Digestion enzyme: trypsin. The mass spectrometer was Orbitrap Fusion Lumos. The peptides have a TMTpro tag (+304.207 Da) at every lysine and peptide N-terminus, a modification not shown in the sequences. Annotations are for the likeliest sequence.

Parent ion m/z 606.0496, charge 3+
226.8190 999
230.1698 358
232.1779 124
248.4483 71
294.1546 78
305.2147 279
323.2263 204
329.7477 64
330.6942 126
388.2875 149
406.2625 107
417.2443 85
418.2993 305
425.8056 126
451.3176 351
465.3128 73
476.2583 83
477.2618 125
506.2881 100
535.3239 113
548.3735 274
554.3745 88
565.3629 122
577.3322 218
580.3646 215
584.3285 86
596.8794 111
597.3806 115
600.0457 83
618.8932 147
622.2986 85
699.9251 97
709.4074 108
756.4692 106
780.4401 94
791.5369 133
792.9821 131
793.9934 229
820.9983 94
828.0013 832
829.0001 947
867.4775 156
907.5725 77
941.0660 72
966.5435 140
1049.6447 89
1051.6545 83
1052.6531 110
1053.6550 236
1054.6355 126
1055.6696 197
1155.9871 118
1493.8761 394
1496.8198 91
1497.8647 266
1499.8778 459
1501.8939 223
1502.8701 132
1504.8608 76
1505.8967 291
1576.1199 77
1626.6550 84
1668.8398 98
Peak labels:
305.2147 tag ion
418.2993 b1
425.8056 b2^2
451.3176 y1
554.3745 b5^2
580.3646 y2
600.0457 prec-H2O^3
618.8932 b6^2
699.9251 y7^2
709.4074 y3
780.4401 y4
867.4775 y5
966.5435 y6
Candidate: LKVSAEEK [confident, 99%]
Mods: only the fixed ones; Chemical formula: C63[13C]21H145N13[15N]6O23; Calculated monoisotopic mass: 1815.1287 Da; Error: -1.0 ppm; Measured neutral mass: 1815.127 Da; Stretches of unproven order: none